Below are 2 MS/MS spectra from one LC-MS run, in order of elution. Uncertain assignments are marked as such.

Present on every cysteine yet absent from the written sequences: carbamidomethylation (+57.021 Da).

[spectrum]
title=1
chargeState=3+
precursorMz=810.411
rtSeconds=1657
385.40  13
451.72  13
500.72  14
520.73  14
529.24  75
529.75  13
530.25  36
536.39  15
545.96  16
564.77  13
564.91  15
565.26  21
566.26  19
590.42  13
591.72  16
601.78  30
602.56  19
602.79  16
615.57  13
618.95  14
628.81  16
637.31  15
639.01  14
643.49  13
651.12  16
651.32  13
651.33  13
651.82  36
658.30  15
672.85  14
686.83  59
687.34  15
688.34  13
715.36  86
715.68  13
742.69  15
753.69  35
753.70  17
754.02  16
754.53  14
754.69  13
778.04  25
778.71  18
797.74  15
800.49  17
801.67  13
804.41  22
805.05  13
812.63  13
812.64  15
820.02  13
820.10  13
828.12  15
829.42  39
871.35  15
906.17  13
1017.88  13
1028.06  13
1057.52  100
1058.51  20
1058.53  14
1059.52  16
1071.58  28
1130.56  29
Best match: VAPEDHPVLLTEAPMNPK[GG]SNR
ID confidence: probable, 90%
Other candidates: none found
Chemical formula: C104H169N31O34S | Calculated mass: 2428.2169 Da | Explained intensity: 36% | Protein match: Actin (O65204) | Residues: 98-118 | Precursor neutral mass: 2428.211 Da
Identified fragments:
* 715.36 = y5
* 829.42 = y6
* 1057.52 = y8
* 753.69 = y19(3+)
* 1071.58 = b10
* 536.39 = b10(2+)
* 651.82 = b12(2+)
* 686.83 = b13(2+)
* 529.24 = y13(3+) or y8(2+)
* 1058.51 = y8 iso1

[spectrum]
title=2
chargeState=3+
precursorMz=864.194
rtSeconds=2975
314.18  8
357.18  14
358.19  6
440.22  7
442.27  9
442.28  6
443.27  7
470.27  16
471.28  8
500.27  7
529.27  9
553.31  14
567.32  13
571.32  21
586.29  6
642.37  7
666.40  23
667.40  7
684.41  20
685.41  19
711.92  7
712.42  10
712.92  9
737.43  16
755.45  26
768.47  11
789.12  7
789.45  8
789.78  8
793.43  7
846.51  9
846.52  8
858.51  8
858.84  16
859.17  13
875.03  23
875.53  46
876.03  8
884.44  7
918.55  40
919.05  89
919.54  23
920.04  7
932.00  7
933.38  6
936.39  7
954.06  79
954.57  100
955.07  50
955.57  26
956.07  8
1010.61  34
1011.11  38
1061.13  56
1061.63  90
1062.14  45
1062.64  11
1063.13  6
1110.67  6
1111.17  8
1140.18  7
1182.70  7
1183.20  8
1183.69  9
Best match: LLSGVTIASGGVLPNIQQVLLK[GG]KK
ID confidence: possible, 55%
Other candidates: LLSGVTIASGGVLPNIQQVLLKK[GG]K - possible, 45%
The fragments leave the site open.
Protein match: Histone H2A (P40279) | Residues: 111-134 | Precursor neutral mass: 2589.560 Da
Identified fragments (best match):
* 711.92 = y11(2+)
* 768.47 = y12(2+)
* 846.51 = y14(2+)
* 919.05 = y16(2+)
* 954.57 = y17(2+)
* 1011.11 = y18(2+)
* 1061.63 = y19(2+)
* 1110.67 = y20(2+)
* 1182.70 = y22(2+)
* 314.18 = b3
* 470.27 = b5
* 571.32 = b6
* 684.41 = b7
* 755.45 = b8
* 500.27 = y3-NH3
* 553.31 = b6-H2O
* 666.40 = b7-H2O
* 737.43 = b8-H2O
* 442.27 = a5
* 875.03 = y15(2+) or b18(2+)
* 667.40 = b7-H2O iso1

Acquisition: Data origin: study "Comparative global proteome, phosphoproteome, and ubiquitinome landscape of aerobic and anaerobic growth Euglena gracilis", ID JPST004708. The sample was sourced from Euglena gracilis. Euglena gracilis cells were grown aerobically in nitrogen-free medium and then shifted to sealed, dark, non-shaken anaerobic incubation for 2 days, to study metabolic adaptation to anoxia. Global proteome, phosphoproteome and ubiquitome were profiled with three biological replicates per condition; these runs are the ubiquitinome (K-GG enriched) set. Conditions of this sample: strain: NIES-48; material: cells; treatment: anaerobic (sealed, dark, no shaking, 2 days); medium: nitrogen-free modified Cramer-Myers medium pH 3.5; extract: K-epsilon-GG ubiquitin remnant peptide enrichment; method: timsTOF HT, 60 min gradient, DDA. Enzyme used for proteolysis: trypsin. Fragments were measured at unit resolution, so match them within 0.5 m/z.